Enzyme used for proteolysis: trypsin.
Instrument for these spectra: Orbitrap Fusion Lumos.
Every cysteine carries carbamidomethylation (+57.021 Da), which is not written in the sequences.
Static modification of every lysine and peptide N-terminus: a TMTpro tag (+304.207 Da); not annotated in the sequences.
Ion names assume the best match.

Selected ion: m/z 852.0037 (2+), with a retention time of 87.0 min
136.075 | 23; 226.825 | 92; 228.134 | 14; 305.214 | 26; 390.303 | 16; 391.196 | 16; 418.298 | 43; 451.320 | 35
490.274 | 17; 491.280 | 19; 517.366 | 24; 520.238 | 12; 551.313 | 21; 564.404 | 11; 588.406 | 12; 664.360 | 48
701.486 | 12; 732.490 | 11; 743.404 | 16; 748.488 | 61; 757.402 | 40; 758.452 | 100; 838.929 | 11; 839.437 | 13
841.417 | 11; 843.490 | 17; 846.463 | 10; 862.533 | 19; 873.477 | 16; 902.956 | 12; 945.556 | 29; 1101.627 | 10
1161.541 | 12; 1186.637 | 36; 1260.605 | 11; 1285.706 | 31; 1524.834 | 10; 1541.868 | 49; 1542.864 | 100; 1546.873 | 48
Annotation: y(7) 758.452, b(1) 418.298, y(11) 1186.637, y(12) 1285.706, b(6) 945.556, intact tag 305.214, b(2) 517.366, prec-NH3++ 843.490, y(8) 873.477, a(1) 390.303, b(4) 701.486, b(3) 588.406
Sequences that fit:
#1 LVALEDGVSLLNR - confident, 99%
PTMs: only the fixed ones
Calculated mass: 1701.9950 Da
Share of listed intensity explained: 33%
Backbone bonds with an ion: 6 of 12
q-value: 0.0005
Order taken from the database: G7-R13